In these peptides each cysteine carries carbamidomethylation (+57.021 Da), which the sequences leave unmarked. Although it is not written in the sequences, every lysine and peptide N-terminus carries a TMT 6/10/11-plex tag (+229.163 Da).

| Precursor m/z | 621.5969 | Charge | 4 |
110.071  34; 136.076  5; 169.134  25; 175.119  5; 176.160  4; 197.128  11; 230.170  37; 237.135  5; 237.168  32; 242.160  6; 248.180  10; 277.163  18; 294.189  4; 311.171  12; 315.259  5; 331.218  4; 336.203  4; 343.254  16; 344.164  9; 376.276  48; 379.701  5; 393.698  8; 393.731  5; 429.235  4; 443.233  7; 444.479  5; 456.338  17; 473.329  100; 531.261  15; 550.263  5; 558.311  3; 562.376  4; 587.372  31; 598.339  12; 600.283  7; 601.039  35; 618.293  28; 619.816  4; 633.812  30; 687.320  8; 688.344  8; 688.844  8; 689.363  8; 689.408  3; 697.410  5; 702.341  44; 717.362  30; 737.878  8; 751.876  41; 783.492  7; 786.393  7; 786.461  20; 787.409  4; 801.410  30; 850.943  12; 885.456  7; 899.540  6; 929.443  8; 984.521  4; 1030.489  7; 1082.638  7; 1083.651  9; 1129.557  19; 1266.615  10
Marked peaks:
- y1, 376.276
- y2, 473.329
- y2^2, 237.168
- y3, 587.372
- y3^2, 294.189
- y5, 783.492
- b3, 531.261
- b4, 618.293
- b5, 717.362
- b7, 929.443
- b8, 1030.489
- b9, 1129.557
- b10, 1266.615
- b10^2, 633.812
- b11^2, 702.341
- b12^2, 751.876
- b13^2, 801.410
- b14^2, 850.943
- b4-H2O, 600.283
- a5, 689.363
- int. VP-CO, 169.134
- int. VP, 197.128
- int. VH, 237.135
- int. PVN, 311.171
- int. HVV, 336.203
- int. PDTVH, 550.263
- int. PDTVHH, 687.320
- immonium H, 110.071
- tag ion, 230.170
Candidate: GEDSVPDTVHHVVVPVNPK [99%]
Mods: only the fixed ones
Precursor error: -0.0 ppm
Intensity explained: 69%
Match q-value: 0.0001
Source protein: ATP-dependent RNA helicase DDX1 (Ddx1, Q641Y8)
Position in protein: 433-451
Protein's organism: Rattus norvegicus
Residues whose order the peaks leave open: G1-D3, P6-D7, P15-V16

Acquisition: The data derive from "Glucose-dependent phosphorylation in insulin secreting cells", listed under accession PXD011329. Species: Rattus norvegicus. Recorded for this sample: strain: INS-1E; material: cell lysate; medium: Krebs-Ringer bicarbonate HEPES buffer; multiplexed conditions: high glucose 16.7 mM and low glucose 2.5 mM at 5, 30 and 60 min. The proteins underwent trypsin digestion. Acquisition was done on LTQ Orbitrap Elite.